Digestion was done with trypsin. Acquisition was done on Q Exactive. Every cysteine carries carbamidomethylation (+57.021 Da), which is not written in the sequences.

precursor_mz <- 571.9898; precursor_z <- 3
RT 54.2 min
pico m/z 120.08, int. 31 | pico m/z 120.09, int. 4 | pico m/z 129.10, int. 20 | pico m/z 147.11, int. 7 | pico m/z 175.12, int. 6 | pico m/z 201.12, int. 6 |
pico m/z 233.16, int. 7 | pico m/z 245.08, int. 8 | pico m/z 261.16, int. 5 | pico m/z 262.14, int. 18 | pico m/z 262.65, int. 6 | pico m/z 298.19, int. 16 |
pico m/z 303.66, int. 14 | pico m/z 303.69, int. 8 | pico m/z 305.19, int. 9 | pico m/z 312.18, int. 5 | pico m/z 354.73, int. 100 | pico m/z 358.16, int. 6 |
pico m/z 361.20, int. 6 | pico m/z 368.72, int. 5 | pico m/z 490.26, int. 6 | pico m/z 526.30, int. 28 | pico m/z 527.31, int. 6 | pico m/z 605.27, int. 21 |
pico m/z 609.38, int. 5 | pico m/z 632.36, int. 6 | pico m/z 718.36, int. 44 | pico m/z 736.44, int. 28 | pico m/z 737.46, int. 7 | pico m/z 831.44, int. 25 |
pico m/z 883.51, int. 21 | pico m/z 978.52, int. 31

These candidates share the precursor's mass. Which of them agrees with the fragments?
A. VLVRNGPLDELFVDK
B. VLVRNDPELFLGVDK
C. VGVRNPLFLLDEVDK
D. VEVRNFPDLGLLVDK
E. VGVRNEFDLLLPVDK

Final answer: C, VGVRNPLFLLDEVDK. Counting the matched b and y ions gives 6 for A, 3 for B, 13 for C, 3 for D and 4 for E.

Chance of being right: 0.99
Annotated peaks: y6+ (718.36), y8+ (978.52), imm F (120.08), b7+ (736.44), b5+ (526.30), y7+ (831.44), y5+ (605.27), b8+ (883.51), a2+ (129.10), y2+ (262.14), int DE (245.08), int LF-CO (233.16), y1+ (147.11), y4+ (490.26), y3+ (361.20), int LDE (358.16), int LF (261.16), b7++ (368.72), b6++ (312.18)